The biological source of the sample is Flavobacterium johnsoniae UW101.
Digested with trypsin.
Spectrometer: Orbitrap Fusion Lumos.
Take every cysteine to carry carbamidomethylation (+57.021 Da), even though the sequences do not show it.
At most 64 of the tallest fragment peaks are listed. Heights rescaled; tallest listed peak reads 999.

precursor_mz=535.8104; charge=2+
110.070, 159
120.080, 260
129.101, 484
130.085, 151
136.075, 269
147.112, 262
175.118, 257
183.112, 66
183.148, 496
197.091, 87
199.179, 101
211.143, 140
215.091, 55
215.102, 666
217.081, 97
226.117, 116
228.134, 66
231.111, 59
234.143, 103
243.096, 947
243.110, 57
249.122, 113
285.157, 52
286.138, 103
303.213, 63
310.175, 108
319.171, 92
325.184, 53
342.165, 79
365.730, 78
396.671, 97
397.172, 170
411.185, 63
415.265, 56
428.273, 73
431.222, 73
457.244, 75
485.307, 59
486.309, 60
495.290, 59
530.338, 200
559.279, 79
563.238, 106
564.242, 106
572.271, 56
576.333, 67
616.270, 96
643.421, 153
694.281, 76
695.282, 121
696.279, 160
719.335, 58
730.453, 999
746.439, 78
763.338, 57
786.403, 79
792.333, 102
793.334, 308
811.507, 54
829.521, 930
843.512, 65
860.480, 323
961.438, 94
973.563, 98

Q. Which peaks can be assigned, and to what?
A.
147.112 y1 +K
234.143 y2 +S
576.333 y5 +TQI
746.439 y7 +GI
860.480 y8 +N
973.563 y9 +I
211.143 b2 +PI
325.184 b3 +N
495.290 b5 +GI
129.101 y1-H2O
130.085 y1-NH3
183.148 a2

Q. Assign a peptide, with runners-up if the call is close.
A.
#1 PINGITQISK [very high]